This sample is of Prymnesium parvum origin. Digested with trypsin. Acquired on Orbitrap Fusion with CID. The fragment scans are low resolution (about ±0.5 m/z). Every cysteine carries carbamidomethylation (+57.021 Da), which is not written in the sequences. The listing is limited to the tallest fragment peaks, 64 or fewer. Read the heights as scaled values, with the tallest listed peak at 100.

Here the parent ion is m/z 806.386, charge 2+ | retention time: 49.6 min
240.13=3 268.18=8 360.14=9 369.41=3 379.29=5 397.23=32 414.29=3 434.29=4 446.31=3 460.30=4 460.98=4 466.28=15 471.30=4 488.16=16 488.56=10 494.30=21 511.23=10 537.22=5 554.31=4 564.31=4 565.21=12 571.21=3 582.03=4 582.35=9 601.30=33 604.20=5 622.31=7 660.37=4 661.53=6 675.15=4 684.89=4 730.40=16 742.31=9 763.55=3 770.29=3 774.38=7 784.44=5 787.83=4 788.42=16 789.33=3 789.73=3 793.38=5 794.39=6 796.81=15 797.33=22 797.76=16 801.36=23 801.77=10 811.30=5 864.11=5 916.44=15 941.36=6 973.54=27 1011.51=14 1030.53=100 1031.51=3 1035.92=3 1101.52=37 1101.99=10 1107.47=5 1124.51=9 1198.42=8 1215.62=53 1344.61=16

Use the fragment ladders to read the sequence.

The neutral mass calculated from the precursor m/z 806.386 and charge 2+ is 1610.757 Da.

From a start of water plus a proton (19.018), the y ions read from the C-terminal end:
y? 360.14: +341.12 = a gap, left open
y? 488.16: +128.02 = K/Q
y? 601.30: +113.14 = L/I
y? 730.40: +129.10 = E
y? 801.36: +70.96 = A
y? 916.44: +115.08 = D
y? 973.54: +57.10 = G
y? 1030.53: +56.99 = G
y? 1101.52: +70.99 = A
y? 1215.62: +114.10 = N
y? 1344.61: +128.99 = E
Difference between MH+ and the last y ion: 267.15 = a gap, left open

Starting from a proton (1.007), the b series reads from the N-terminus:
b? 268.18: +267.17 = a gap, left open
b? 397.23: +129.05 = E
b? 511.23: +114.00 = N
b? 582.35: +71.12 = A
b? 811.30: +228.95 = perhaps D + N, or K/Q + T (order unknown)
b? 1011.51: +200.21 = perhaps A + E, or L/I + S, or T + V (order unknown)
b? 1124.51: +113.00 = L/I

What the steps support is <267.17>ENAGGDAEL(K/Q)<341.12>; they leave the rest open. Read L as L or I.

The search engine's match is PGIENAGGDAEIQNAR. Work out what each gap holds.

The gap of 267.17 is PGI, calculated 267.158.
The gap of 341.12 is NAR, calculated 341.181.
Whole peptide: calculated 1610.765 Da, measured 1610.757.

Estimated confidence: 0.99
Peak labels:
- y3, 360.14
- y4, 488.16
- y5, 601.30
- y6, 730.40
- y7, 801.36
- y8, 916.44
- y9, 973.54
- y10, 1030.53
- y11, 1101.52
- y12, 1215.62
- y13, 1344.61
- b3, 268.18
- b4, 397.23
- b5, 511.23
- b6, 582.35
- b9, 811.30
- b11, 1011.51
- b12, 1124.51
- y4-NH3, 471.30
- y7-NH3, 784.44
- b4-H2O, 379.29
- b5-NH3, 494.30
- b6-H2O, 564.31
- b6-NH3, 565.21
- b7-NH3, 622.31
- b9-H2O, 793.38
- b9-NH3, 794.39
- b12-NH3, 1107.47
- a3, 240.13
- a6, 554.31
- p-H2O²⁺, 797.33
- y10 M+1, 1031.51